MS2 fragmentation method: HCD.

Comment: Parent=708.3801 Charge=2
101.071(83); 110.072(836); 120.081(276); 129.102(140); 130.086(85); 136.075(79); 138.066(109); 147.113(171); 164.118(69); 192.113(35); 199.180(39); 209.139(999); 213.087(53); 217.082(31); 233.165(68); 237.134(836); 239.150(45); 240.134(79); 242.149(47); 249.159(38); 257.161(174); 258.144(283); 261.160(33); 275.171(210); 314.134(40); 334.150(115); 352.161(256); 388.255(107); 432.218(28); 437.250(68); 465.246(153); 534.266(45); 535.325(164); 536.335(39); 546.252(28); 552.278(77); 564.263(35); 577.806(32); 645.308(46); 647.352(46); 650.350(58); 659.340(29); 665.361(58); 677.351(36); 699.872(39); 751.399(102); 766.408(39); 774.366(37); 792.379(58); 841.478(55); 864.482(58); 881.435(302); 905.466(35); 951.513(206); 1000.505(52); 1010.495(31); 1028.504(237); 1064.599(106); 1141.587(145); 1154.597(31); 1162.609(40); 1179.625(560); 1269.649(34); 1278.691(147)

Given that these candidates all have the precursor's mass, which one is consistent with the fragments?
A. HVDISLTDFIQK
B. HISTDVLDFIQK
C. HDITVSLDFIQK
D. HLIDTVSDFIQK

Answer: A

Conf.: 99%
Peak annotations:
Imm-Q: 101.071
Imm-H: 110.072
Imm-F: 120.081
y1-H2O: 129.102
y1-NH3: 130.086
y1: 147.113
a2: 209.139
internal TD: 217.082
internal FI-CO: 233.165
b2: 237.134
internal IQ: 242.149
y2-H2O: 257.161
y2-NH3: 258.144
internal FI: 261.160
y2: 275.171
b3-H2O: 334.150
b3: 352.161
y3: 388.255
b8-H2O 2+: 432.218
a4: 437.250
b4: 465.246
b5-H2O: 534.266
y4: 535.325
b5: 552.278
b6-H2O: 647.352
y5: 650.350
b6: 665.361
precursor-NH3 2+: 699.872
y6: 751.399
b7: 766.408
y7: 864.482
b8: 881.435
y8: 951.513
a9: 1000.505
b9-H2O: 1010.495
b9: 1028.504
y9: 1064.599
b10: 1141.587
y10: 1179.625
b11: 1269.649
y11: 1278.691